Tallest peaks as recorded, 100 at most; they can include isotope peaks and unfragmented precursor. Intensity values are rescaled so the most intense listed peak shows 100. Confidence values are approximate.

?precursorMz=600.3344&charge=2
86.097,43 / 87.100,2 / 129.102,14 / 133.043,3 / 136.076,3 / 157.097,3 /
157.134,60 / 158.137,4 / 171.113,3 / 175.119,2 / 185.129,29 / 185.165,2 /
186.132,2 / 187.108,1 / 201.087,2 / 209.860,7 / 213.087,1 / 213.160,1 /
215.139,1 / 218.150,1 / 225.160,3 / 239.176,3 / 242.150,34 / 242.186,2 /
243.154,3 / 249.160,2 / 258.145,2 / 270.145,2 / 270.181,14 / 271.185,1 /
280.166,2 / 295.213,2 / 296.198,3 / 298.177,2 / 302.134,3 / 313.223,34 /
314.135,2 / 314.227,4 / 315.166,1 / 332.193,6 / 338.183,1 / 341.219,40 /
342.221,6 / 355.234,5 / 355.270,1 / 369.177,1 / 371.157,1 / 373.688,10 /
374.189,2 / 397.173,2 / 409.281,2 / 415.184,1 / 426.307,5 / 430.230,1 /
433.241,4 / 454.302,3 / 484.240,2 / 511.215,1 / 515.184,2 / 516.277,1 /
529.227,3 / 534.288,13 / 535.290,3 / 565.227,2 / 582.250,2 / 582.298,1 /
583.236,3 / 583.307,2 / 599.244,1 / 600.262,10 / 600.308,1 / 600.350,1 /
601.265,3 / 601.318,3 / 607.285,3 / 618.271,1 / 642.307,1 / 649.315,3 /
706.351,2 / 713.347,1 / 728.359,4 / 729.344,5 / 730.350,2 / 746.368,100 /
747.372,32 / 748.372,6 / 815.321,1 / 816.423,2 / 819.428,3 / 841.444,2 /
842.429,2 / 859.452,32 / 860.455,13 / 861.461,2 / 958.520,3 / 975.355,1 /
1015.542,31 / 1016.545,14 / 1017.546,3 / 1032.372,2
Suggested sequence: AIGVIPDTTNAK
ID confidence: 99%
Formula: C52H90N14O18 | Error: -1.3 ppm | From protein: Sll0224 protein (sll0224, P72707) | Species: Synechocystis sp. | Measured neutral mass: 1198.654 Da | Residues the ladder does not order: A1-I2, A11-K12
Fragment ions: L/I immonium at 86.10, L/I immonium isotope at 87.10, y1-H2O at 129.10, internal-GV at 157.10, a2 at 157.13, a2 isotope at 158.14, internal-IG at 171.11, b2 at 185.13, internal-VI-CO at 185.17, b2 isotope at 186.13, internal-PD at 213.09, internal-VI at 213.16, y2 at 218.15, b3 at 242.15, b3 isotope at 243.15, internal-IGV at 270.18, internal-IGV isotope at 271.19, a4 at 313.22, internal-PDT at 314.14, a4 isotope at 314.23, y3-NH3 at 315.17, y3 at 332.19, b4 at 341.22, b4 isotope at 342.22, y7^2+ at 373.69, y7^2+ isotope at 374.19, internal-PDTT at 415.18, a5 at 426.31, y8^2+ at 430.23, y4 at 433.24, b5 at 454.30, y5-H2O at 516.28, internal-PDTTN at 529.23, y5 at 534.29, y5 isotope at 535.29, internal-PDTTNA at 600.26, internal-PDTTNA isotope at 601.27, y6 at 649.32, y7-H2O at 728.36, y7-NH3 at 729.34, y7-NH3 isotope at 730.35, y7 at 746.37, y7 isotope at 747.37, y7 2nd isotope at 748.37, y8-H2O at 841.44, y8-NH3 at 842.43, y8 at 859.45, y8 isotope at 860.46, y8 2nd isotope at 861.46, y9 at 958.52, y10 at 1015.54, y10 isotope at 1016.55, y10 2nd isotope at 1017.55

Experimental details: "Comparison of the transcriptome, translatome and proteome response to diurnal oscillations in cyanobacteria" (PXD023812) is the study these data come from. This one is from Synechocystis sp. PCC 6803 substr. GT-I. Recorded for this sample: strain: PCC 6803 substrain GT-I; material: cells; medium: BG-11; setting: turbidostat photobioreactor, artificial day-night light regime, 7% CO2. Proteins were proteolysed with trypsin. Run on Q Exactive HF, fragmented with HCD.